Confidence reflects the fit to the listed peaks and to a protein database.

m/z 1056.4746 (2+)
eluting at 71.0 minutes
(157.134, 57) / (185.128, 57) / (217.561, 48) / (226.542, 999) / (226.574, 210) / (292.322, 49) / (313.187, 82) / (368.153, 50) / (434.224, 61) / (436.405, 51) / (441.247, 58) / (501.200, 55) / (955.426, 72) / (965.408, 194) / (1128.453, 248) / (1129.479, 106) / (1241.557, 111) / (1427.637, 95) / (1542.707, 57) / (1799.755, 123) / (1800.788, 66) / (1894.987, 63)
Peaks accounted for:
m/z 434.224: y4
m/z 965.408: y9
m/z 1128.453: y10
m/z 1241.557: y11
m/z 1427.637: y12
m/z 1799.755: y16
m/z 185.128: b2
m/z 313.187: b3
m/z 441.247: b5
m/z 157.134: a2
Top hit: ALQGAEDWLYSED(+14.02)GEDATK (15%); else ALQGAEDWLYSE(+14.02)DGEDATK (10%); else ALQGAEDWLYSEDGE(+14.02)DATK (10%)
Precursor neutral mass: 2110.935 Da

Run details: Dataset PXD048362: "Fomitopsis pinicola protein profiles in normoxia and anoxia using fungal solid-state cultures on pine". Sample from Fomitopsis pinicola. Protease for the digest: trypsin. The peptides were measured on Orbitrap Exploris 480.